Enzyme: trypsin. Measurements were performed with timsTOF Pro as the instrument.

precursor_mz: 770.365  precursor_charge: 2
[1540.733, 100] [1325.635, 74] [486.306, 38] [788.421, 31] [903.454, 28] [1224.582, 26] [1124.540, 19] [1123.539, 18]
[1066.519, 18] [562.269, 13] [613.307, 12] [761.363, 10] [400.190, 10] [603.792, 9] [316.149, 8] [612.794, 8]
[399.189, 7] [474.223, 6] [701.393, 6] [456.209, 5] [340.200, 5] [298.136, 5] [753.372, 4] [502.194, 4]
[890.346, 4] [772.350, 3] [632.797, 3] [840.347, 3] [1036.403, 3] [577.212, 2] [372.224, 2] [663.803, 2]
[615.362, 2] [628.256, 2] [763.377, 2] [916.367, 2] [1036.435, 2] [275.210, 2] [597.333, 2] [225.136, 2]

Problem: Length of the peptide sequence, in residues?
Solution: The peptide is 14 residues long.

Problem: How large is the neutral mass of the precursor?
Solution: 1538.715 Da, calculated as (m/z − 1.00728) × 2.

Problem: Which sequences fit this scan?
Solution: DVTTGYDSSQPNKK
Estimated confidence: 99%

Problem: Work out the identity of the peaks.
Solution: 1325.635 -> y12, 486.306 -> y4, 788.421 -> y7, 903.454 -> y8, 1224.582 -> y11, 1124.540 -> y10 M+1, 1123.539 -> y10, 1066.519 -> y9, 562.269 -> y10^2+, 761.363 -> p-18^2+, 603.792 -> y11-18^2+, 316.149 -> b3, 612.794 -> y11^2+, 399.189 -> b4-18, 474.223 -> b5, 701.393 -> y6, 456.209 -> b5-18, 340.200 -> internal-PNK, 298.136 -> b3-18, 372.224 -> y3-17, 1036.435 -> b10-18, 275.210 -> y2, 597.333 -> y5-17